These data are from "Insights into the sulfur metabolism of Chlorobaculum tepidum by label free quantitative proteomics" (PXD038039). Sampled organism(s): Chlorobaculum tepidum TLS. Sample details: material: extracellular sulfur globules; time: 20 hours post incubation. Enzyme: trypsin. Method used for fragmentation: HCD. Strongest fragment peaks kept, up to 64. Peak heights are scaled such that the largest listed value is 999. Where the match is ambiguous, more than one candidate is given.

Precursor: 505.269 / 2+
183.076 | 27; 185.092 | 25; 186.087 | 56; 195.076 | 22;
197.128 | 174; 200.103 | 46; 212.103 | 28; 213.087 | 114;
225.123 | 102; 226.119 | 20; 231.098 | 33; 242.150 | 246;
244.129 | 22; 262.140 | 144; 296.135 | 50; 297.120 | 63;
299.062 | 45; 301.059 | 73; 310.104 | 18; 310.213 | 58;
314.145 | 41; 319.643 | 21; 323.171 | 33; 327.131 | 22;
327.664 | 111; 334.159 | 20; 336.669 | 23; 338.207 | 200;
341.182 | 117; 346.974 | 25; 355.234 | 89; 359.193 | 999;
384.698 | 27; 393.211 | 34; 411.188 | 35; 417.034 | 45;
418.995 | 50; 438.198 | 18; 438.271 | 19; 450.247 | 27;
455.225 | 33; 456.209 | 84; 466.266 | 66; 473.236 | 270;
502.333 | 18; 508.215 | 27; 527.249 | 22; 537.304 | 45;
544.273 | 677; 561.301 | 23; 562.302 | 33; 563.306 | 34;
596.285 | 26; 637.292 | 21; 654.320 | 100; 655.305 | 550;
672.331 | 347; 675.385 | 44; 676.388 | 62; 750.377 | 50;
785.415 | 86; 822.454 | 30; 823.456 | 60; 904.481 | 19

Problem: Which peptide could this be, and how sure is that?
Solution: (pyro)-QLLQANPDK - 0.99

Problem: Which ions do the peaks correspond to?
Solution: int. PD-CO (185.092), int. AN (186.087), a2 (197.128), int. QA (200.103), int. NP (212.103), int. PD (213.087), b2 (225.123), int. LQ (242.150), y2-H2O (244.129), y2 (262.140), a3 (310.213), int. QAN (314.145), int. NPD (327.131), y6-H2O++ (327.664), y6++ (336.669), b3 (338.207), y3-H2O (341.182), int. LLQ (355.234), y3 (359.193), y7-NH3++ (384.698), y7++ (393.211), a4 (438.271), y4-H2O (455.225), y4-NH3 (456.209), b4 (466.266), y4 (473.236), y5-NH3 (527.249), b5 (537.304), y5 (544.273), y6-H2O (654.320), y6-NH3 (655.305), y6 (672.331), y7 (785.415)

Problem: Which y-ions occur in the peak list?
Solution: y2, y3, y4, y5, y6 and y7.